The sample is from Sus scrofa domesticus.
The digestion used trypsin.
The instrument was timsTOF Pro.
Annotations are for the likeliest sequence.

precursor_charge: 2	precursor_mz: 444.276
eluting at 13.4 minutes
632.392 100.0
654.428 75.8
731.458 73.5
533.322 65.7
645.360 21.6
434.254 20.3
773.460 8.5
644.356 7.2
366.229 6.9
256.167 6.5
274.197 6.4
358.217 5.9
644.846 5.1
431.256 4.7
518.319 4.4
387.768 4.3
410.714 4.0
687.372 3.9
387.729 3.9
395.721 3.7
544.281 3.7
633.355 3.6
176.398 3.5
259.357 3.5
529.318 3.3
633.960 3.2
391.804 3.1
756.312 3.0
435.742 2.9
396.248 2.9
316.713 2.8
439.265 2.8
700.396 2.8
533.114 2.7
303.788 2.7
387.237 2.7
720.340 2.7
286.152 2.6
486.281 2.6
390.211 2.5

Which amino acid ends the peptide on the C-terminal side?
Arginine (R).

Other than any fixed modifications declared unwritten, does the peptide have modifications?
No reportable modification.

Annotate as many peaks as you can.
434.254	y3 +MKR
533.322	y4 +V
632.392	y5 +V
731.458	y6 +V
366.229	y6^2
256.167	b3 +GVV

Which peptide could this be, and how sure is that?
GVVVVMKR
ID confidence: probable, 95%
Next best: none found

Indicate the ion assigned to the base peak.
m/z 632.392 is y5: the last 5 residues (VVMKR), charge 1+.